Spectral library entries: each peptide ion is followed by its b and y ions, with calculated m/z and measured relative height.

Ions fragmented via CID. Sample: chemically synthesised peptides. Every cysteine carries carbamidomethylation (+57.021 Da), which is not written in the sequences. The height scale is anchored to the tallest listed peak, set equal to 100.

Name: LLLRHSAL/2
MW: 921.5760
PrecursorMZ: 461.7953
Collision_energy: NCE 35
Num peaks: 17
203.14 7 y2+
227.18 20 b2+
290.17 5 y3+
317.21 8 b5++
340.26 10 b3+
348.71 24 y6++
360.73 55 b6++
396.25 100 b7++
405.25 65 y7++
427.23 10 y4+
496.36 13 b4+
583.33 19 y5+
633.42 28 b5+
696.42 78 y6+
720.45 12 b6+
791.49 9 b7+
809.50 7 y7+

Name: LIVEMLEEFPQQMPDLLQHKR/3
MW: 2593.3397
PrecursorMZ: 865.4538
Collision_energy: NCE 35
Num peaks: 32
326.24 3 b3+
341.21 1 y5++
397.75 2 y6++
440.27 2 y3+
455.29 5 b4+
503.79 7 y8++
568.33 4 y4+
569.31 11 y9++
586.33 8 b5+
633.34 2 y10++
681.42 5 y5+
697.37 5 y11++
699.41 9 b6+
745.90 67 y12++
794.50 6 y6+
819.43 62 y13++
828.45 9 b7+
883.95 38 y14++
909.53 1 y7+
948.48 84 y15++
957.50 9 b8+
1005.02 72 y16++
1006.58 8 y8+
1070.54 57 y17++
1104.56 10 b9+
1135.06 62 y18++
1137.62 2 y9+
1184.59 100 y19++
1201.62 1 b10+
1241.14 3 y20++
1457.73 2 b12+
1588.78 3 b13+

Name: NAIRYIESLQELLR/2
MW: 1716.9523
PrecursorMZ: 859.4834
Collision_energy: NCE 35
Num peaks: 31
288.20 4 y2+
299.17 10 b3+
401.29 41 y3+
430.73 2 b7++
455.27 31 b4+
474.25 3 b8++
494.28 1 y8++
530.33 13 y4+
550.82 2 y9++
594.82 8 b10++
618.34 13 b5+
632.35 10 y10++
658.39 22 y5+
659.34 32 b11++
710.40 24 y11++
715.89 24 b12++
731.42 38 b6+
766.94 13 y12++
771.47 22 y6+
772.43 11 b13++
802.46 19 y13++
860.46 2 b7+
947.49 34 b8+
987.55 62 y8+
1060.58 34 b9+
1100.63 60 y9+
1188.64 23 b10+
1263.69 100 y10+
1317.68 73 b11+
1430.76 24 b12+
1543.85 45 b13+

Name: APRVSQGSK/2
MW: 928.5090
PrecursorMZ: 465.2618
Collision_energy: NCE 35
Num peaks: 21
147.11 20 y1+
169.10 5 b2+
234.14 18 y2+
256.15 15 b5++
291.17 27 y3+
303.17 15 y6++
320.18 5 b6++
325.20 15 b3+
348.69 2 b7++
381.22 18 y7++
392.21 10 b8++
419.22 10 y4+
424.27 48 b4+
429.74 52 y8++
506.26 12 y5+
511.30 15 b5+
605.33 20 y6+
639.36 55 b6+
696.38 62 b7+
761.43 5 y7+
783.41 100 b8+

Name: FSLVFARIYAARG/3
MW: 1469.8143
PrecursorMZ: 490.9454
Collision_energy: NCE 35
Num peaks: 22
235.11 16 b2+
269.14 3 y5++
303.18 3 y3+
348.19 5 b3+
374.21 9 y4+
403.74 7 y7++
411.24 13 b7++
439.25 19 y8++
447.26 20 b4+
467.78 14 b8++
512.79 73 y9++
537.28 13 y5+
549.31 5 b9++
562.32 100 y10++
584.83 3 b10++
594.33 3 b5+
618.86 86 y11++
650.36 4 y6+
662.38 46 y12++
665.37 3 b6+
821.47 1 b7+
934.55 2 b8+

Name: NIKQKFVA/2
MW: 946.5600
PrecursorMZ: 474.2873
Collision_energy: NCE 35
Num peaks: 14
189.12 16 y2+
228.13 32 b2+
336.19 6 y3+
356.23 8 b3+
360.72 32 y6++
380.23 14 b6++
417.27 16 y7++
429.76 100 b7++
464.29 10 y4+
484.29 10 b4+
592.35 26 y5+
612.38 20 b5+
720.44 90 y6+
759.45 18 b6+

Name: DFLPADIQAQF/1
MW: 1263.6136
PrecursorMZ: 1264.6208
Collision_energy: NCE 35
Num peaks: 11
493.24 7 y4+
544.28 2 b5+
606.32 4 y5+
659.30 4 b6+
721.35 3 y6+
772.39 19 b7+
889.44 100 y8+
900.45 22 b8+
971.48 52 b9+
1002.53 23 y9+
1099.54 80 b10+